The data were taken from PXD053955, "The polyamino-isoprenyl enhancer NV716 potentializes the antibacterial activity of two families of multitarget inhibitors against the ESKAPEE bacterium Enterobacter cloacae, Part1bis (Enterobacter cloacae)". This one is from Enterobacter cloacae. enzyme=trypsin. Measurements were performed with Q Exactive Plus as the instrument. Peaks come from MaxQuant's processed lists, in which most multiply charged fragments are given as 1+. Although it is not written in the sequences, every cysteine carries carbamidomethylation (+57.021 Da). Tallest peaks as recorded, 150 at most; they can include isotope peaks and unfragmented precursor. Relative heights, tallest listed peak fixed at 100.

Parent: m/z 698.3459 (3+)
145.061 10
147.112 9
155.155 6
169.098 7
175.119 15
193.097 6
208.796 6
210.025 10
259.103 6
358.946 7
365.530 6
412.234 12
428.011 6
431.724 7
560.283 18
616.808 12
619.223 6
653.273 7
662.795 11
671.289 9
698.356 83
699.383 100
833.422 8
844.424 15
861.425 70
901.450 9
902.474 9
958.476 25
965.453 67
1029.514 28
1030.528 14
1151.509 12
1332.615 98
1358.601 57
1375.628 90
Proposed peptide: YAGRPASASPAVGYM[+15.9949]SVHQK (40%)
Observed mass: 2092.016 Da
Matched peaks: b9 at 861.43, y8 at 965.45, b11 at 1029.51, b10 at 958.48, y3 at 412.23, y11 2+ at 616.81, y1 at 147.11, y17 2+ at 901.45